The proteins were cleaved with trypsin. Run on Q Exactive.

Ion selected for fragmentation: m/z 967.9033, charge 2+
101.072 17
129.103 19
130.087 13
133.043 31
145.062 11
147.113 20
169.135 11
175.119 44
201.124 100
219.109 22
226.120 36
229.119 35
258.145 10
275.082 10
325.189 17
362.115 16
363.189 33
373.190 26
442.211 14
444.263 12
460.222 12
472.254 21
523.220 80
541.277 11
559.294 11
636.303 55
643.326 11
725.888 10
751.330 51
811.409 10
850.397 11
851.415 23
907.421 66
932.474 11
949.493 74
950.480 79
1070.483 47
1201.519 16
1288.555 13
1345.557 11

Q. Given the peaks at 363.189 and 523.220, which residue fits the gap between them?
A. Between the peaks lies a gap of 160.031, matching cysteine (C) with carbamidomethylation, for which the residue mass is 160.031.

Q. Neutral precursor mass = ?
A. From (m/z − 1.00728) × 2 we get 1933.792 Da.

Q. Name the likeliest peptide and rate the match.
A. DISGGC[Carbamidomethyl]GSMYGVDIC[Carbamidomethyl]SEK, confident

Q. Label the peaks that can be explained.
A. 147.113 y1, 363.189 y3, 523.220 y4, 636.303 y5, 751.330 y6, 850.397 y7, 907.421 y8, 1070.483 y9, 1201.519 y10, 1288.555 y11, 229.119 b2, 129.103 y1-H2O, 130.087 y1-NH3, 258.145 y2-H2O, 201.124 a2, 145.062 SG internal, 275.082 GGC[Carbamidomethyl] internal, 362.115 SGGC[Carbamidomethyl] internal, 133.043 imm(C(cam))

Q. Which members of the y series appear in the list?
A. y1, y3, y4, y5, y6, y7, y8, y9, y10 and y11.

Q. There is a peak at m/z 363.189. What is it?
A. That's y3 at m/z 363.189, in other words the last 3 residues (SEK), charge 1+.